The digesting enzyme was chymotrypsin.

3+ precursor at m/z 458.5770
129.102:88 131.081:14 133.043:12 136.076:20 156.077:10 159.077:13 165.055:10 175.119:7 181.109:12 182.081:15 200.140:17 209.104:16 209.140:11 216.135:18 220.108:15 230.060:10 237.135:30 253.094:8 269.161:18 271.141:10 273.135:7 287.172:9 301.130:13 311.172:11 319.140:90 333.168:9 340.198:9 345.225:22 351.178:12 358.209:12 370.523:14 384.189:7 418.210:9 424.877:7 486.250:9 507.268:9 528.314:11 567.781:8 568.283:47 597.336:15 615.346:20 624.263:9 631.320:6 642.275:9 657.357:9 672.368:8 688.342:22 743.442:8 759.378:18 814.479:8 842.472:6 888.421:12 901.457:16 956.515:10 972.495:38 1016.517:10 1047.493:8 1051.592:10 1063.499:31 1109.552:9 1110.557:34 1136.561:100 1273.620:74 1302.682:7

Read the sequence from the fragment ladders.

In neutral form, the 3+ precursor at m/z 458.5770 has a mass of 1372.709 Da.

y series, C-terminal end first, starting from the mass of water plus a proton (19.018):
y1 182.081: +163.063 = Y
y2 319.140: +137.059 = H
y3 418.210: +99.070 = V
y5 631.320: +213.110 = perhaps G + R, or N + V (order unknown)
y6 688.342: +57.022 = G
y7 759.378: +71.036 = A
y8 888.421: +129.043 = E
y9 1016.517: +128.096 = K
y? 1302.682: +286.165 = an unassigned stretch
Mass difference, last y ion to MH+: 71.03 = A

b-ion ladder, read starting at the N-terminus, from a single proton (1.007):
b2 159.077: +158.070 = perhaps A + S, or G + T (order unknown)
b3 287.172: +128.095 = K
b4 358.209: +71.037 = A
b6 615.346: +257.137 = perhaps E + K, or R + T (order unknown)
b? 842.472: +227.126 = perhaps A + R, or L/I + N, or Q + V (order unknown)
b? 956.515: +114.043 = N
From the final b ion to the whole peptide (MH+ minus water): 399.19 = an unassigned stretch

From b 159.077, y 1302.682 and the neutral mass: 87.04 = S
From b 842.472, y 631.320 and the neutral mass: 99.07 = V

The assignment is ASKAKEAGVNVHY, and calculation gives its mass as 1372.710 Da.

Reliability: almost certain, 99%
Marked peaks:
a_2 131.081
imm Y 136.076
b_2 159.077
y_1 182.081
b_3-18 269.161
int GVN 271.141
b_3 287.172
y_2-18 301.130
y_2 319.140
b_4-18 340.198
int NVH 351.178
b_4 358.209
y_3 418.210
b_6-18 597.336
b_6 615.346
y_5 631.320
y_6 688.342
y_7 759.378
a_9 814.479
b_9 842.472
y_8 888.421
b_10 956.515
y_9 1016.517
y_12 1302.682